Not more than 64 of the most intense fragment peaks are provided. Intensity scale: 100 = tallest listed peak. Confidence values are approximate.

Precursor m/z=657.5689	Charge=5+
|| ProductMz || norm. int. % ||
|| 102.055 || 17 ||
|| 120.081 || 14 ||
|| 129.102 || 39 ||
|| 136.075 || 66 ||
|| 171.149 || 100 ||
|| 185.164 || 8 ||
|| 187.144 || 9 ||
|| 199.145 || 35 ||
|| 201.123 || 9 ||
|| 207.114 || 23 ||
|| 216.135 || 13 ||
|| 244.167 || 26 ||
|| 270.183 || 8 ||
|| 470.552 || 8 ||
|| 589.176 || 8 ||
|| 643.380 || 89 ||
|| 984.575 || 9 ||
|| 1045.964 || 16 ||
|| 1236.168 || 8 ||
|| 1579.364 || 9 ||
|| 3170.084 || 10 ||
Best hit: VVAYSSLINKDINADLAAEALKDIIPSSKPK (toss-up)
Peak assignments: 102.06 -> imm. E | 129.10 -> y1-H2O | 136.08 -> imm. Y | 171.15 -> a2 | 199.15 -> b2 | 201.12 -> internal SL | 216.14 -> internal SK | 244.17 -> y2 | 270.18 -> b3 | 643.38 -> y6 | 984.58 -> y9

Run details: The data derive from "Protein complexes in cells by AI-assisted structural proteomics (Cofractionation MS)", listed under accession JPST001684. Taxon: Bacillus subtilis subsp. subtilis str. 168. Sample details: strain: 168. The enzyme used for digestion was trypsin. Acquisition was done on Q Exactive.